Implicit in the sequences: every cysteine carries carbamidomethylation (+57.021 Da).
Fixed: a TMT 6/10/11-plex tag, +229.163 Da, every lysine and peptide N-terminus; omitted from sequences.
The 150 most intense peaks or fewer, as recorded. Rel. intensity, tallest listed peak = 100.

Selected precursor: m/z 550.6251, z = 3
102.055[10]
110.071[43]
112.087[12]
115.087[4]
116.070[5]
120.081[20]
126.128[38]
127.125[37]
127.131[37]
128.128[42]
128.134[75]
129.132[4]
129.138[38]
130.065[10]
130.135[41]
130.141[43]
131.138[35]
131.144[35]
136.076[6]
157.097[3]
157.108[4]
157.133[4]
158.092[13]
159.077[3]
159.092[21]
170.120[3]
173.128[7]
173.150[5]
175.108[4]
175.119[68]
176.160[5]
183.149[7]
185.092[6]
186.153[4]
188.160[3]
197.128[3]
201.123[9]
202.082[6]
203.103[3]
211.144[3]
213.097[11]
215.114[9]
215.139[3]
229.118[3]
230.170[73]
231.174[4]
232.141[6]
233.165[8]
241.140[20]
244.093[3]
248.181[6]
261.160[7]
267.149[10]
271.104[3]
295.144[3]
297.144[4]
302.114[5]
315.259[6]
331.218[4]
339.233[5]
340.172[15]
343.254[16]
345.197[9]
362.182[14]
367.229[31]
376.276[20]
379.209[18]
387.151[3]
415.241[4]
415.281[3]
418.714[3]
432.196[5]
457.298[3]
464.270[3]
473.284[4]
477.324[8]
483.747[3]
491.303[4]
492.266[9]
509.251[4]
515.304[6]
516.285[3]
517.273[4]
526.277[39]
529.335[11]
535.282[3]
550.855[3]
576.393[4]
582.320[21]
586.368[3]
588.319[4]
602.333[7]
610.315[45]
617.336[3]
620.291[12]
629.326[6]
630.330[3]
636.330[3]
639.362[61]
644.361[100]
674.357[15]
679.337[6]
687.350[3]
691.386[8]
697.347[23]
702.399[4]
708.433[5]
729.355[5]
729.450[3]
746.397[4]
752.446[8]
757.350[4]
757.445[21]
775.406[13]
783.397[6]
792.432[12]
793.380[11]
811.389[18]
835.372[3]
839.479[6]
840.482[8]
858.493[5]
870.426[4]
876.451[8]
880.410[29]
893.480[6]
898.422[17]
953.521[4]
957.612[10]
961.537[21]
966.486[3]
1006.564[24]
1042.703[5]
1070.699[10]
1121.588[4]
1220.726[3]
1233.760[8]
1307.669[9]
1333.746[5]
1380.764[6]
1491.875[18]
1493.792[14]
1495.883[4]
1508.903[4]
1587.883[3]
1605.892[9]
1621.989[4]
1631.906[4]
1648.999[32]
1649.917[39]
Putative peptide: HNESNSILFFGR
Certainty: 99%
PTMs: only the fixed ones
Formula: C71[13C]4H113N20[15N]O21
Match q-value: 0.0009
Peak labels: 102.06 Imm-E, 110.07 Imm-H, 112.09 Imm-R-NH3, 120.08 Imm-F, 126.13 tag reporter, 127.13 tag reporter, 127.13 tag reporter, 128.13 tag reporter, 128.13 tag reporter, 129.13 tag reporter, 129.14 tag reporter, 130.14 tag reporter, 130.14 tag reporter, 131.14 tag reporter, 131.14 tag reporter, 157.11 y1-H2O, 158.09 y1-NH3, 173.13 int. SI-CO, 175.12 y1, 201.12 int. SI, 202.08 int. SN, 215.11 y2-NH3, 230.17 intact tag, 231.17 intact tag isotope, 232.14 y2, 233.17 int. LF-CO, 241.14 b2++, 244.09 int. NE, 261.16 int. LF, 267.15 int. FF-CO, 295.14 int. FF, 297.14 b3-NH3++, 339.23 a1, 340.17 b4-H2O++, 362.18 y3-NH3, 367.23 b1, 379.21 y3, 509.25 y4-NH3, 526.28 y4, 582.32 a3, 610.32 b3, 636.33 b9++, 639.36 y5, 679.34 b4-H2O, 697.35 b4, 752.45 y6, 783.40 a5, 793.38 b5-H2O, 811.39 b5, 839.48 y7, 870.43 a6, 880.41 b6-H2O, 898.42 b6, 953.52 y8

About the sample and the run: Origin (species): Homo sapiens. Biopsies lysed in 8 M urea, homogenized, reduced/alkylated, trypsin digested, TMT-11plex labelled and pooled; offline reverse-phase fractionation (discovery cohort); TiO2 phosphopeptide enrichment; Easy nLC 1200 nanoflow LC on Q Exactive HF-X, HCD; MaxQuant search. Sample details: material: esophageal biopsy; multiplexed: Barrett's esophagus, paired adjacent normal and non-Barrett's control biopsies. Protein cleavage by trypsin. Instrument = Q Exactive HF-X. Where isotope peaks gave a fragment's charge, it was converted to its singly charged m/z.